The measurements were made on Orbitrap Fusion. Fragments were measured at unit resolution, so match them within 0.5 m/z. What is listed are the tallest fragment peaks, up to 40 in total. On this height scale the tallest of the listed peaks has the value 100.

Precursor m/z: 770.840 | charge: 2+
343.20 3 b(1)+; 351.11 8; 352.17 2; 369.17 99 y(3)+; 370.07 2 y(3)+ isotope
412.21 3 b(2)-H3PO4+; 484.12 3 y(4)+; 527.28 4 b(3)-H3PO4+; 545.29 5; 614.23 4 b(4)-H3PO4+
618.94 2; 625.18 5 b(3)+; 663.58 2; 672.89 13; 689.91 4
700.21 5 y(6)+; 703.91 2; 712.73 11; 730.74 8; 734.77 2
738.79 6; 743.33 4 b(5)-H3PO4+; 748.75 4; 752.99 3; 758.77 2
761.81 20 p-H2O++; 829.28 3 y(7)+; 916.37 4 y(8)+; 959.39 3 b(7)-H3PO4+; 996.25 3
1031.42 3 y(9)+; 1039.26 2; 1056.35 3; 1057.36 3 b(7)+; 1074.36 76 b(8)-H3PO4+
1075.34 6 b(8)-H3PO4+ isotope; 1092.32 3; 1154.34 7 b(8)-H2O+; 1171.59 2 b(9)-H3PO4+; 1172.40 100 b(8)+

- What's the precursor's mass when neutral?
  1539.665 Da, calculated as (m/z − 1.00728) × 2.

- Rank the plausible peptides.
  #1 (tmt)-IS(ph)DSESEDPPR (confidence 98%)

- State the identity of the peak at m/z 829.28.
  The ion y(7)+ gives the peak at m/z 829.28; it corresponds to the last 7 residues (ESEDPPR), charge 1+.

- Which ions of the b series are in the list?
  b1, b3, b7 and b8.

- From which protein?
  Protein IWS1 homolog (IWS1, Q96ST2), residues 247 to 257.